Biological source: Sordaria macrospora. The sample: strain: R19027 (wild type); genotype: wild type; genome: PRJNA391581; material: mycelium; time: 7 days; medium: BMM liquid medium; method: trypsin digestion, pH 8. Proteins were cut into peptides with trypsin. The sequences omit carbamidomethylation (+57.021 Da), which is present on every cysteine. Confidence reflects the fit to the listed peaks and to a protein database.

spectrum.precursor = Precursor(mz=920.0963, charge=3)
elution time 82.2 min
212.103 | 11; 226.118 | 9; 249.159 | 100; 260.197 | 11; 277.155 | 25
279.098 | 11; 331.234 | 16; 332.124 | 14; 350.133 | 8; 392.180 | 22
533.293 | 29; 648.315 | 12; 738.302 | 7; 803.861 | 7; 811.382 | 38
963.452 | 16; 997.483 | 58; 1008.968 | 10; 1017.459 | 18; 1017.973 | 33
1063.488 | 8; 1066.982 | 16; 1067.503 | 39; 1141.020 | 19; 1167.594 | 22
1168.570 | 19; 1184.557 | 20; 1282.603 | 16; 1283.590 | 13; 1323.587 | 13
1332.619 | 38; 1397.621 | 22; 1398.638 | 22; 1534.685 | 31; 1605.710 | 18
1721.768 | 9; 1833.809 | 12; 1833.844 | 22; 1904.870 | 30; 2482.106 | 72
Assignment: LYDSFVEALDAHDN[Deamidated]GISVYDSDALK [90%]
Modifications: deamidation on N14; Formula: C122H180N28O45; Error: +0.5 ppm; Intensity explained: 68%; Protein: MYG1 protein (SMACR_06284, A0A8S9A3L3); Protein positions: 132-156; Organism: Sordaria macrospora; Measured neutral mass: 2757.267 Da; Order not shown by the fragments: L1-Y2, S4-F5, L9-D10, G15-I16, S17-V18, S21-D22, L24-K25
Fragment annotation:
a2 249.16
y2 260.20
b2 277.16
internal YD 279.10
y3 331.23
internal DSF-H2O 332.12
internal DSF 350.13
b3 392.18
y5 533.29
y6 648.32
y7 811.38
y9 997.48
y19-NH3^2 1008.97
y19^2 1017.46
y20^2 1066.98
y11 1167.59
y12 1282.60
y13 1397.62
y14 1534.69
y15 1605.71
y17 1833.84
y18 1904.87
y23 2482.11